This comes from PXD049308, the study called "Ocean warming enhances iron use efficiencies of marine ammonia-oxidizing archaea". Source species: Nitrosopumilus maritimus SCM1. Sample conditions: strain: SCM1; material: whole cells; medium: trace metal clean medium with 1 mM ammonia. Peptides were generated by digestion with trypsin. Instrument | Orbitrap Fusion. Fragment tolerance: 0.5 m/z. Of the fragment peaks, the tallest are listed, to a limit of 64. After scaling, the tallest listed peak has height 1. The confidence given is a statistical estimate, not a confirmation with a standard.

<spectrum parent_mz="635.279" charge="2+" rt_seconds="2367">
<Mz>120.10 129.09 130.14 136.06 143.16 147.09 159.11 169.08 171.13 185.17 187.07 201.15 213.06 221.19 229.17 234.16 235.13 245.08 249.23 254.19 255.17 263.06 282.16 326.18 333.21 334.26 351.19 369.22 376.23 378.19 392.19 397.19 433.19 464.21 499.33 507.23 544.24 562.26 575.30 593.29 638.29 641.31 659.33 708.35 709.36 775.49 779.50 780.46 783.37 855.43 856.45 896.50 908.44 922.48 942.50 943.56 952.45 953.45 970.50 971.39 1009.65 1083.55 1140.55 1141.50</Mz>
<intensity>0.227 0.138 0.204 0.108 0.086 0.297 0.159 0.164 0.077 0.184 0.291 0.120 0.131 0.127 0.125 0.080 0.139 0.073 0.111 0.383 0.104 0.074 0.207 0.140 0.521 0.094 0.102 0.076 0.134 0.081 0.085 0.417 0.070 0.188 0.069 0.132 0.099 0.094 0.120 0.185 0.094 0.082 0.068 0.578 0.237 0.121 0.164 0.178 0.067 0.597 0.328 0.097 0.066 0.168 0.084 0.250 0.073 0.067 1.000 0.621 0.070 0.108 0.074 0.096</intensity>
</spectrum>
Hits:
#1 EGIDFDEMWK 0.99
Theoretical neutral mass: 1268.5383 Da
Share of listed intensity explained: 59%
Bonds covered: 9 of 9
Protein: UDP-glucose/GDP-mannose dehydrogenase (Nmar_0092, A9A131)
Protein positions: 184-193
Protein's organism: Nitrosopumilus maritimus
Precursor neutral mass: 1268.543 Da
Peak labels:
- y_1, 147.09
- y_2, 333.21
- y_3, 464.21
- y_4, 593.29
- y_5, 708.35
- y_6, 855.43
- y_7, 970.50
- y_8, 1083.55
- y_9, 1140.55
- b_2, 187.07
- b_5, 562.26
- y_1-H2O, 129.09
- y_1-NH3, 130.14
- y_4-H2O, 575.30
- y_7-H2O, 952.45
- b_2-H2O, 169.08
- b_3-H2O, 282.16
- b_4-H2O, 397.19
- b_5-H2O, 544.24
- b_6-H2O, 659.33
- imm. F, 120.10
- y_5 iso1, 709.36
- y_6 iso1, 856.45
- y_7 iso1, 971.39